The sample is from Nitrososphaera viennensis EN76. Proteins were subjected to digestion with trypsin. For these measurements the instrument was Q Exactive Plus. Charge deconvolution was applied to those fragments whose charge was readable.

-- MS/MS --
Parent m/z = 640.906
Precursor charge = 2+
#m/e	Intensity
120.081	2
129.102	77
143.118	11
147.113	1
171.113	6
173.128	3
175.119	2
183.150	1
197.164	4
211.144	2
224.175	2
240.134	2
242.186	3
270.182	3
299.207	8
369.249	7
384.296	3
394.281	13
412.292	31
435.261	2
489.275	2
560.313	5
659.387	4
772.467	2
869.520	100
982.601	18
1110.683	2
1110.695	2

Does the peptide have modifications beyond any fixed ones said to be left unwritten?
No.

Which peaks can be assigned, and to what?
y(1) 175.119, y(5) 489.275, y(6) 560.313, y(7) 659.387, y(8) 772.467, y(9) 869.520, y(9) 2+ 435.261, y(10) 982.601, y(11) 1110.695, b(2) 171.113, b(3) 299.207, b(4) 412.292, b(4)-H2O 394.281, a(2) 143.118, a(4) 384.296, internal LP-CO 183.150, internal LP 211.144, internal KL 242.186

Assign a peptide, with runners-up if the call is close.
AVKLPLVASGGLR
Est. probability: 99%

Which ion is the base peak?
The ion at m/z 869.520 is y(9), corresponding to the last 9 residues (PLVASGGLR), charge 1+.

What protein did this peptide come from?
Isopentenyl-diphosphate delta-isomerase (fni, A0A060HHI3), residues 273 to 285.

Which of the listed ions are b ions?
b2, b3 and b4.

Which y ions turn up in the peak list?
y1, y5, y6, y7, y8, y9, y10 and y11.